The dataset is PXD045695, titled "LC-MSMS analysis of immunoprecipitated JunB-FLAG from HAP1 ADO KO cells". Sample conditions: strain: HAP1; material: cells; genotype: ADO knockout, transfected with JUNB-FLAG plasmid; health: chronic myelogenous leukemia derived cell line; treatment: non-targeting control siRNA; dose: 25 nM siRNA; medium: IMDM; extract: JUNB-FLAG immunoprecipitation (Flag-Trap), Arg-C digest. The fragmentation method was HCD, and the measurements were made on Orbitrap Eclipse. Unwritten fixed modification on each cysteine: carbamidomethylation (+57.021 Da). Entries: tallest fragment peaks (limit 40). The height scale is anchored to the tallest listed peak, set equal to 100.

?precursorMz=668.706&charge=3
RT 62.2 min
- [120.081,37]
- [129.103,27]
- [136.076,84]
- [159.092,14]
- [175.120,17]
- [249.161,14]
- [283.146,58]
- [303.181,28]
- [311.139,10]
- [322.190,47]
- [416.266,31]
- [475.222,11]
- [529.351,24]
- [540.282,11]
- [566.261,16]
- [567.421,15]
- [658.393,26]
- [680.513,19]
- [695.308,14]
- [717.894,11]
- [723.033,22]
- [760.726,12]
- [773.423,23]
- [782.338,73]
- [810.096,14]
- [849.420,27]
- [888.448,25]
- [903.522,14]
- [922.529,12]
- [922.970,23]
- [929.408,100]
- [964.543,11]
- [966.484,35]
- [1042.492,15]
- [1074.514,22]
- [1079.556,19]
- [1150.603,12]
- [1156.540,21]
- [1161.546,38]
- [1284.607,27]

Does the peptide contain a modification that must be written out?
Nope.

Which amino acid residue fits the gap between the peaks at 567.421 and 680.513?
With a residue mass of 113.084, leucine or isoleucine (L/I) matches the gap of 113.092.

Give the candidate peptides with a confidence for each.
{"LKLLVLYSGEDDELLQR": "99%"}

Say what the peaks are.
136.076 immonium Y, 1161.546 y10, 416.266 y3, 303.181 y2, 658.393 y5, 888.448 y7, 529.351 y4, 773.423 y6, 1074.514 y9, 680.513 b6, 175.120 y1, 567.421 b5